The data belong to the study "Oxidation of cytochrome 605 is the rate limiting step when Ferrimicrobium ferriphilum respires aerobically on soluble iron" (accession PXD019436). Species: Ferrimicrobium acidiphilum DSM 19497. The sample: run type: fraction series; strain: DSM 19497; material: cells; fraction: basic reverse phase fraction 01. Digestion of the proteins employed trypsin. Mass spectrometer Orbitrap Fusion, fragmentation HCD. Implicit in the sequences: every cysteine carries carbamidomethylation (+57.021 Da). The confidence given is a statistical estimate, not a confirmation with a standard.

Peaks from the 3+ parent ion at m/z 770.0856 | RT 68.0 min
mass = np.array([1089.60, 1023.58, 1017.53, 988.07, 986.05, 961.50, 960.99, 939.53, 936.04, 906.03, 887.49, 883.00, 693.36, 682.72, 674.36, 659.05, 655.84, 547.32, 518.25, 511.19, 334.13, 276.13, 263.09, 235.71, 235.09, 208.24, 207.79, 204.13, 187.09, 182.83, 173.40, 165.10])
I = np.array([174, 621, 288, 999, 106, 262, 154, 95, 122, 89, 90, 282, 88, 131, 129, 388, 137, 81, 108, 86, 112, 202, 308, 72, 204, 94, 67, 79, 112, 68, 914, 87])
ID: MMAPILDEIAEDKKGHLVIGK
Reliability: 90%
Elemental formula: C102H174N26O30S2
Calculated mass: 2307.2331 Da
Precursor error: +0.8 ppm
Explained intensity: 48%
Cleavages seen: 5 of 20
Species: Ferrimicrobium acidiphilum
Neutral mass: 2307.235 Da
Stretches of unproven order: L6-I19, G20-K21
Peak identities: 204.13 = y2, 235.09 = a2, 263.09 = b2, 334.13 = b3, 659.05 = y18^3, 682.72 = y19^3, 883.00 = y16^2, 939.53 = y17^2, 988.07 = y18^2, 1023.58 = y19^2